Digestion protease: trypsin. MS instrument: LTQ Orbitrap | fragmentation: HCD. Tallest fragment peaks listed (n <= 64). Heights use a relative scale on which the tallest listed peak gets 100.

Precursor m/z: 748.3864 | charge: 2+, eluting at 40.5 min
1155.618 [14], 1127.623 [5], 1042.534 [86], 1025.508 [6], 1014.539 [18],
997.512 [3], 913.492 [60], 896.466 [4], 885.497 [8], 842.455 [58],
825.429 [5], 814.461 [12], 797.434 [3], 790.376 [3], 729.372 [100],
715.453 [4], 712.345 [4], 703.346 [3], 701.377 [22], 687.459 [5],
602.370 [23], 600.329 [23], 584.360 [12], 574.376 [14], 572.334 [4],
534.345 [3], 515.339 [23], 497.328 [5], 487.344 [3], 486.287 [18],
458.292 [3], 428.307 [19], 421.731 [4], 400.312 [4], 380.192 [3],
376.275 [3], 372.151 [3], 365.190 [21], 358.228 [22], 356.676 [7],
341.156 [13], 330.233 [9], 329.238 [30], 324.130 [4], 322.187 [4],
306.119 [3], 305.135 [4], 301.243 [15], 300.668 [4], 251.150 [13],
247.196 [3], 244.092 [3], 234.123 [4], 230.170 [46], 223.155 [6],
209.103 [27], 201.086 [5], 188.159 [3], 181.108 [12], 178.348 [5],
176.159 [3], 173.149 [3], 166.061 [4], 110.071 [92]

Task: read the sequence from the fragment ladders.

Charge 2+ and m/z 748.3864 put the neutral mass of the precursor at 1494.758 Da.

b series, N-terminal residue first, counted from a proton (1.007):
b1 358.228: +357.221 = Q with the terminal +229.16
b2 486.287: +128.059 = Q
b3 600.329: +114.042 = N
b4 729.372: +129.043 = E
b5 842.455: +113.083 = L/I
b6 913.492: +71.037 = A
b7 1042.534: +129.042 = E
b8 1155.618: +113.084 = L/I
Last b -> MH+ - H2O (whole peptide): 322.14 = a stretch of undetermined residues

Reading, N- to C-terminus: [+229.1629]-QQNELAEL[gap 322.14] (unresolved stretches are given as masses). Mass does not tell L from I, so L stands for either.

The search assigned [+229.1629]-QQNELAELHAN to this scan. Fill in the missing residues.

HAN weighs 322.139, for the gap of 322.14.
Whole peptide: calculated 1494.763 Da, measured 1494.758.

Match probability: 99%
Ions assigned: 110.071 is imm H | 181.108 is internal HA-CO | 201.086 is internal AE | 209.103 is internal HA | 223.155 is internal LH-CO | 230.170 is intact tag | 244.092 is internal NE | 251.150 is internal LH | 322.187 is internal LHA | 324.130 is y3-NH3 | 330.233 is a1 | 341.156 is y3 | 358.228 is b1 | 372.151 is internal QNE | 380.192 is internal ELH | 458.292 is a2 | 486.287 is b2 | 572.334 is a3 | 600.329 is b3 | 701.377 is a4 | 712.345 is b4-NH3 | 729.372 is b4 | 814.461 is a5 | 825.429 is b5-NH3 | 842.455 is b5 | 885.497 is a6 | 896.466 is b6-NH3 | 913.492 is b6 | 1014.539 is a7 | 1025.508 is b7-NH3 | 1042.534 is b7 | 1127.623 is a8 | 1155.618 is b8